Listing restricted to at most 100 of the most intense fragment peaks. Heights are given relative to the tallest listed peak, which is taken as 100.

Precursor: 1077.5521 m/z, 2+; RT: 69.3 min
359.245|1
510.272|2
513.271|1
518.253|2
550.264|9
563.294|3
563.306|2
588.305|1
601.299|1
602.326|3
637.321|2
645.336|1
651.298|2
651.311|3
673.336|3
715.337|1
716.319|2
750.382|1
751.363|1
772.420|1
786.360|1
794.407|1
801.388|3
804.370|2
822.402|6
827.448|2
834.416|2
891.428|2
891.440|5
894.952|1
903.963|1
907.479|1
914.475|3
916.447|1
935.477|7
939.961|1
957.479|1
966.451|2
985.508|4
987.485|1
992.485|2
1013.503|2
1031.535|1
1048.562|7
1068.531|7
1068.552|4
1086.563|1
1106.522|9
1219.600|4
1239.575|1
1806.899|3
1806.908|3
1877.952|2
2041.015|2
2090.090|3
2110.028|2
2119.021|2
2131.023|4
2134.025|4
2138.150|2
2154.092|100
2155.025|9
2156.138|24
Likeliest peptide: IYASTTNALINTGDGVGM[Oxidation]ALR
Assignment confidence: 0.99
Close rivals: -
Matched intensity: 60% | Cleavages seen: 13 of 20 | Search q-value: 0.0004
Assignments:
359.245: y3
518.253: b5-H2O
563.294: y5
601.299: y12-H2O++
637.321: b6
645.336: y6-NH3
750.382: y15-H2O++
751.363: b7
794.407: a8
801.388: y16-NH3++
822.402: b8
834.416: y8
891.440: y9
894.952: y18-H2O++
903.963: y18++
935.477: b9
992.485: y10
1031.535: b10-NH3
1048.562: b10
1068.552: precursor-H2O++
1106.522: y11
1219.600: y12
1806.899: y18
1877.952: y19
2041.015: y20
2154.092: precursor

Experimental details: Proteolysis: trypsin. MS instrument: timsTOF HT.